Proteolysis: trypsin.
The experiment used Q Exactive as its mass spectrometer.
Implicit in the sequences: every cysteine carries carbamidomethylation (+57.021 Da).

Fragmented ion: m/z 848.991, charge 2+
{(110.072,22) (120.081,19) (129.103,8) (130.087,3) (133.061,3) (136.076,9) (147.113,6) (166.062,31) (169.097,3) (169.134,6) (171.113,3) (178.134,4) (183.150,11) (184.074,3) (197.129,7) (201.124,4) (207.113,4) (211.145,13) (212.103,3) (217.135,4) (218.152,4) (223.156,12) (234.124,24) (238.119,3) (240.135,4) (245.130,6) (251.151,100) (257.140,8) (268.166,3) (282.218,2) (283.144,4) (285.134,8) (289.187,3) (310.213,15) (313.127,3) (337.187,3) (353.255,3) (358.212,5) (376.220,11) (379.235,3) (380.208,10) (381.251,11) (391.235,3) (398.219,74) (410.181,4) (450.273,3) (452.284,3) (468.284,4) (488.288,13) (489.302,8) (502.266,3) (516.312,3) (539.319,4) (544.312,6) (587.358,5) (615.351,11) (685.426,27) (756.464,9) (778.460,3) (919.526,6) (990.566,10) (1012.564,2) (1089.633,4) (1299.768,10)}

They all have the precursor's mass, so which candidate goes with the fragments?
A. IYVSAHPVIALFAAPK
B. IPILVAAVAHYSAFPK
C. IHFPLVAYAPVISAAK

IHFPLVAYAPVISAAK, listed as C. Matching the b and y ions to the spectrum gives 2 for A, 3 for B and 15 for C.

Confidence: secure
Assigned peaks:
y(1) 147.11
y(2) 218.15
y(3) 289.19
y(4) 376.22
y(5) 489.30
y(7) 685.43
y(8) 756.46
y(9) 919.53
y(10) 990.57
y(11) 1089.63
y(13) 1299.77
b(2) 251.15
b(3) 398.22
b(7) 778.46
b(9) 1012.56
y(1)-H2O 129.10
y(1)-NH3 130.09
y(2)-NH3 201.12
y(4)-H2O 358.21
b(3)-H2O 380.21
a(2) 223.16
internal AP 169.10
internal PV-CO 169.13
internal VA 171.11
internal PL-CO 183.15
internal PV 197.13
internal PL 211.15
internal FP-CO 217.14
internal FP 245.13
internal HF-CO 257.14
internal APV 268.17
internal HF 285.13
internal PLV 310.21
internal PLVA 381.25
internal PVISA 468.28
internal PVISAA 539.32
internal PLVAY 544.31
internal PLVAYA 615.35
imm(H) 110.07
imm(F) 120.08
imm(Y) 136.08